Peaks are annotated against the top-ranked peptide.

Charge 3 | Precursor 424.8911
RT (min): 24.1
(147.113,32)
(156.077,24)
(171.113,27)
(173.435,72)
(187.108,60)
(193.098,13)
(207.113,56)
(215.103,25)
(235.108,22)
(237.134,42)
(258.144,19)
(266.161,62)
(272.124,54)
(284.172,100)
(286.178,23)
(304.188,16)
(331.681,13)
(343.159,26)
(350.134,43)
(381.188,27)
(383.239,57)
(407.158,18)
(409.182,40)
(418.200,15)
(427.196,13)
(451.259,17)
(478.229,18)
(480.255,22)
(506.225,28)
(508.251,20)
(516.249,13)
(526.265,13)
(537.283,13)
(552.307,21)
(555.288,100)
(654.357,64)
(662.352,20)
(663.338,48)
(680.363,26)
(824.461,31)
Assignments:
m/z 147.113: y1+
m/z 171.113: internal GI
m/z 187.108: internal DV-CO
m/z 207.113: a2+
m/z 215.103: internal DV
m/z 235.108: b2+
m/z 237.134: internal VH
m/z 266.161: y2-H2O+
m/z 272.124: internal DVG
m/z 284.172: y2+
m/z 343.159: internal ADVG
m/z 350.134: b3+
m/z 383.239: y3+
m/z 409.182: internal GDVH
m/z 478.229: a5+
m/z 480.255: y4-H2O+
m/z 506.225: b5+
m/z 537.283: y5-H2O+
m/z 555.288: y5+
m/z 654.357: y6+
m/z 824.461: y8+
Potential peptides: {"YADVGIVGDVHK": "99%"}
Elemental formula: C57H89N15O18 | Error: +0.4 ppm | Bonds covered: 9 of 11 | From protein: Electron transfer flavoprotein subunit alpha (etfA3, Q18AQ5) | Protein's organism: Clostridioides difficile | Order not shown by the fragments: Y1-A2, G8-D9

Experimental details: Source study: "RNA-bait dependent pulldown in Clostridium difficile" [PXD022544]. Organism of origin: Clostridioides difficile 630. Bait RNAs coupled to adaptor-biotin streptavidin Dynabeads M-270; lysate applied, washed, eluted with LDS sample buffer; LC-MS/MS on Orbitrap Fusion. Digestion was done with trypsin. These are HCD spectra acquired on Orbitrap Fusion.